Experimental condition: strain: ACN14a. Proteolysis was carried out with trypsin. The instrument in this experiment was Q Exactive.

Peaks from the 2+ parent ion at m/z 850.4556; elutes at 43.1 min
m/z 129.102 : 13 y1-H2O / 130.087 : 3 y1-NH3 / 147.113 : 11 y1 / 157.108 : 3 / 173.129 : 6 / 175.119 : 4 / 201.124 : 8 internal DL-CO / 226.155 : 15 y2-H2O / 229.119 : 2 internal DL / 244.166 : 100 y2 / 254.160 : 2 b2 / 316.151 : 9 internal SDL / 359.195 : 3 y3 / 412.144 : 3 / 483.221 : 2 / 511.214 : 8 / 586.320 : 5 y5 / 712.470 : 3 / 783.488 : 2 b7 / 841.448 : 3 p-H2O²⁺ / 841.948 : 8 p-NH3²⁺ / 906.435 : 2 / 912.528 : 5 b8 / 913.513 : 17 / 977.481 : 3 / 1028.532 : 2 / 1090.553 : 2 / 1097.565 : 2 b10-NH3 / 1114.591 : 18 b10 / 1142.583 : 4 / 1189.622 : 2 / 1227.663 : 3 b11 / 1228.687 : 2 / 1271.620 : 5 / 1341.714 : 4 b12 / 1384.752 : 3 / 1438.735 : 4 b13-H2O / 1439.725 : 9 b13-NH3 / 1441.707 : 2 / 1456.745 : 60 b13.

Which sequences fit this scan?
RPLFVVAESDLNDPK, high

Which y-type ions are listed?
y1, y2, y3 and y5.